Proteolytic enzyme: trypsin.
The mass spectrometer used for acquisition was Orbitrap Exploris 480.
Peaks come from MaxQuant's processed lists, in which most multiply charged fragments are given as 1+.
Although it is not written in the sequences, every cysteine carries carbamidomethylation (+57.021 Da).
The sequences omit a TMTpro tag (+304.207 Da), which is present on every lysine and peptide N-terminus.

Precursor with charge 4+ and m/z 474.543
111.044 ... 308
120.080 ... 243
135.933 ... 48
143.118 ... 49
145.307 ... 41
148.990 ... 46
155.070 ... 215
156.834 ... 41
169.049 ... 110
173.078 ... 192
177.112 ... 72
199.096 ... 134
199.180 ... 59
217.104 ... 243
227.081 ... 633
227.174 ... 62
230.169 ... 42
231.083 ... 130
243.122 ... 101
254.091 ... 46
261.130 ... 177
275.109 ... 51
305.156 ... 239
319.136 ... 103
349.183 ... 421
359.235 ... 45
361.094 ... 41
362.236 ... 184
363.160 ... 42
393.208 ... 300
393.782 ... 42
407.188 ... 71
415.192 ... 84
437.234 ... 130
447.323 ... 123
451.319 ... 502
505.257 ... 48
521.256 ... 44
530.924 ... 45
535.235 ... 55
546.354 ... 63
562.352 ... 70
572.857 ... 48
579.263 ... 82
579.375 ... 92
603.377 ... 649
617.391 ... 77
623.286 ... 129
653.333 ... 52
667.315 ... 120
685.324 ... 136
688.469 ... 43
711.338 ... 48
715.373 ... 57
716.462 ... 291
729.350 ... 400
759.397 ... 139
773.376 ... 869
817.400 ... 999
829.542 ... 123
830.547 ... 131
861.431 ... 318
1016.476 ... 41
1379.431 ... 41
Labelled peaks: 362.236 is b1; 447.323 is a2; 451.319 is y1; 546.354 is b3; 562.352 is y2-NH3; 579.375 is y2; 603.377 is b4; 688.469 is a5; 716.462 is b5; 829.542 is b6; 830.547 is b6 iso1
Peptide candidates:
1. GLAGLLLGSETQK (prob. 99%)
Theoretical neutral mass: 1894.1385 Da | Intensity explained: 21% | Cleavages seen: 7 of 12 | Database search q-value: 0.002 | Order not shown by the fragments: L2-A3, L7-T11